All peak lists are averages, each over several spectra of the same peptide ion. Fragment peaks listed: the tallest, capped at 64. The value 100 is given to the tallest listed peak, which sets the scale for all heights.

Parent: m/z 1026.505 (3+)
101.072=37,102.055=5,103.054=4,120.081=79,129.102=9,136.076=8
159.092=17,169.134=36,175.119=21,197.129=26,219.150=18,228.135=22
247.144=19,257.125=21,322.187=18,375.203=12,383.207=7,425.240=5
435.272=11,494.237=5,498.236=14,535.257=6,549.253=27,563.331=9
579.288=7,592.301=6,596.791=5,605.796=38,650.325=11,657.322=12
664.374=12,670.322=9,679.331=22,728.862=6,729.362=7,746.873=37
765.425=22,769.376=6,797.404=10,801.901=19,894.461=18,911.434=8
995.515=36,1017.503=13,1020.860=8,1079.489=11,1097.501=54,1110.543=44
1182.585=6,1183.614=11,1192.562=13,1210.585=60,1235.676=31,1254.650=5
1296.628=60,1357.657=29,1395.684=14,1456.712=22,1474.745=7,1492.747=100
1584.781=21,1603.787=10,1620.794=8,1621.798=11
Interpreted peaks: 175.119 (y1+), 322.187 (y2+), 435.272 (y3+), 563.331 (y4+), 664.374 (y5+), 765.425 (y6+), 894.461 (y7+), 995.515 (y8+), 1110.543 (y9+), 1296.628 (y10+), 1395.684 (y11+), 1492.747 (y12+), 746.873 (y12++), 1621.798 (y13+), 1474.745 (y26++), 579.288 (b6+), 650.325 (b7+), 797.404 (b8+), 911.434 (b9+), 1097.501 (b11+), 549.253 (b11++), 1210.585 (b12+), 605.796 (b12++), 1357.657 (b13+), 679.331 (b13++), 1456.712 (b14+), 728.862 (b14++), 1603.787 (y13-H2O+), 1079.489 (b11-H2O+), 1192.562 (b12-H2O+), 596.791 (b12-H2O++), 670.322 (b13-H2O++), 102.055 (a1+), 1182.585 (a12+), 169.134 (internal-PV-CO), 197.129 (internal-PV), 219.150 (internal-FV-CO), 247.144 (internal-FV), 383.207 (internal-PVW), 425.240 (internal-VQ(deam)PV), 498.236 (internal-PVWD), 101.072 (immonium Q), 120.081 (immonium F), 159.092 (immonium W), 729.362 (b14++ iso1)
Putative peptide: EGVGVHAFNGEIFVQ(deam)PVWDTETTQLFR
Estimated confidence: 0.99
Elemental formula: C141H205N35O43
Theoretical neutral mass: 3076.4931 Da
Matched intensity: 82%
Backbone bonds with an ion: 21 of 26
Residues the ladder does not order: G2-H6, G10-E11

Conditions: Organism of origin: Escherichia coli. Which fragmentation method? HCD.